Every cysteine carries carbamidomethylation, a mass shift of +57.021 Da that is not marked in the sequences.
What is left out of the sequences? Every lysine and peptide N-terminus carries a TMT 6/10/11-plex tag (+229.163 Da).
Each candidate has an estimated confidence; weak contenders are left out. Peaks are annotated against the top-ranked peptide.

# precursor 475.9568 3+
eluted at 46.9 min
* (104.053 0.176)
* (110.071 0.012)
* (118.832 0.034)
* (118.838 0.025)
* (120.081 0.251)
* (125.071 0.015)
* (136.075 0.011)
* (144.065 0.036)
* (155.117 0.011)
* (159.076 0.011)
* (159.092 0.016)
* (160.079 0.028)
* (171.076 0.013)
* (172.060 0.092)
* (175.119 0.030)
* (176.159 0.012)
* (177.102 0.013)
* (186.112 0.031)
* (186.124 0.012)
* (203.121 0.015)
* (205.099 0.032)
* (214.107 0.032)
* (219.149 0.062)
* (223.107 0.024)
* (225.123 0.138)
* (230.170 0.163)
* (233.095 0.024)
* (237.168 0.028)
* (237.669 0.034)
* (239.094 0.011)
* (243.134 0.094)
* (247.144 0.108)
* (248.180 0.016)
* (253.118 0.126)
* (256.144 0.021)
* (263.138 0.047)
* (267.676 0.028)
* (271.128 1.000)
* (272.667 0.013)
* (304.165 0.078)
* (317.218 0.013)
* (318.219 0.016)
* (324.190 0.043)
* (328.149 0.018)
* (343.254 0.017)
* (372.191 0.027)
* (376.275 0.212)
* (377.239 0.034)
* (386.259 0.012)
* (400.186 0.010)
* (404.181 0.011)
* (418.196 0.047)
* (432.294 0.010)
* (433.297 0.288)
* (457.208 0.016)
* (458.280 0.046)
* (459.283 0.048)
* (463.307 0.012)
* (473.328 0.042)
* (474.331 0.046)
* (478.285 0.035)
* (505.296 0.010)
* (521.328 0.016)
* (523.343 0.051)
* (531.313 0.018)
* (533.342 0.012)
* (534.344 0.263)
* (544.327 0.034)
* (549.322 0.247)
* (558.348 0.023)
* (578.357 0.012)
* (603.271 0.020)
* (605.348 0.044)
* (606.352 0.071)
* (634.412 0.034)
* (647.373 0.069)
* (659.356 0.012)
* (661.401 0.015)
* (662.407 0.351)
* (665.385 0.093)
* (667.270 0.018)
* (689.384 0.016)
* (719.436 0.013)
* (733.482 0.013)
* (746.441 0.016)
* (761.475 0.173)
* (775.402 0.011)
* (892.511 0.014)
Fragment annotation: b(4) 662.407 | y(2) 433.297 | y(3) 534.344 | imm(F) 120.081 | b(3) 549.322 | y(1) 376.275 | imm(M) 104.053 | b(5) 761.475 | whole tag 230.170 | y(4) 665.385 | y(4)-H2O 647.373 | y(4)-H2O++ 324.190 | b(2) 478.285 | b(1) 377.239 | a(4) 634.412 | internal MT-CO 205.099 | y(3)++ 267.676 | internal MT 233.095 | b(3)-H2O 531.313 | a(3) 521.328 | y(5)-H2O 746.441 | b(6) 892.511 | a(5) 733.482 | internal TG 159.076
Sequence: FTALVMTGK
Estimated confidence: 0.99
Molecular formula: C60[13C]8H114N12[15N]2O16S; Monoisotopic mass: 1424.8467 Da; Error: +1.3 ppm; Cleavages seen: 8 of 8; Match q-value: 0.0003; Organism: Oceanidesulfovibrio marinus; Measured neutral mass: 1424.849 Da; Stretches of unproven order: none

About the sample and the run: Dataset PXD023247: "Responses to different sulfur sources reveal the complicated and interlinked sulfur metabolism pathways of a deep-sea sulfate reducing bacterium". Sample organism: Oceanidesulfovibrio marinus. The sample: run type: fraction series; strain: CS1; material: cells. Peptides were produced with trypsin as the protease. Acquisition: HCD on Q Exactive Plus.